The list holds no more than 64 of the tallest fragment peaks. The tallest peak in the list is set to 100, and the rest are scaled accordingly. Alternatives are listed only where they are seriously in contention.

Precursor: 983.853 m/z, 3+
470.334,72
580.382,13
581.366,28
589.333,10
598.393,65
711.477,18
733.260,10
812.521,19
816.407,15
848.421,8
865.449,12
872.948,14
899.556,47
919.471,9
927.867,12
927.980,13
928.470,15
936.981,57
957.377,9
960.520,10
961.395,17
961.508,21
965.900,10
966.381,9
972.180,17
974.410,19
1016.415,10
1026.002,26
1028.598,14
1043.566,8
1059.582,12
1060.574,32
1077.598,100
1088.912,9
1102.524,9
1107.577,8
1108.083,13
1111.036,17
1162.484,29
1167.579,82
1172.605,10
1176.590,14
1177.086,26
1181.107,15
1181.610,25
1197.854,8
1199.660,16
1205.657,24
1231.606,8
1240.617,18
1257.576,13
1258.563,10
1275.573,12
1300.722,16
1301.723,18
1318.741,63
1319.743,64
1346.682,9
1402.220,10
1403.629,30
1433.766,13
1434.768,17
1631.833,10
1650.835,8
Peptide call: LLNTFFELVQIDSETGNESTIQPILK
Conf.: very high
PTMs: none | Theoretical neutral mass: 2948.5383 Da | Matched intensity: 64% | Cleavages seen: 15 of 25 | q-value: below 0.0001 | Observed mass: 2948.537 Da | Order taken from the database: L1-F5, L8-V9, S13-E14, G16-N17, P23-K26
Annotated peaks:
- 470.334: y4
- 581.366: y5-NH3
- 589.333: b5
- 598.393: y5
- 711.477: y6
- 812.521: y7
- 816.407: y15++
- 848.421: b7-NH3
- 865.449: b7
- 872.948: y16++
- 899.556: y8
- 927.980: y17-H2O++
- 928.470: y17-NH3++
- 936.981: y17++
- 960.520: b8-H2O
- 961.508: b8-NH3
- 1028.598: y9
- 1059.582: b9-H2O
- 1060.574: b9-NH3
- 1077.598: b9
- 1107.577: y20++
- 1108.083: y20++ isotope
- 1172.605: y21-NH3++
- 1181.107: y21++
- 1181.610: y21++ isotope
- 1199.660: y11
- 1205.657: b10
- 1300.722: y12
- 1301.723: b11-NH3
- 1318.741: b11
- 1319.743: b11 isotope
- 1433.766: b12
- 1434.768: b12 isotope

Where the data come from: Taxon: Staphylococcus aureus. Recorded for this sample: strain: USA300 JE2; material: cells; medium: tryptic soy agar with 100 mM MgCl2; time: 24 h growth; extract: streptavidin enrichment of probe-labelled proteins. Enzyme used for proteolysis: trypsin. Acquired on LTQ Orbitrap with CID.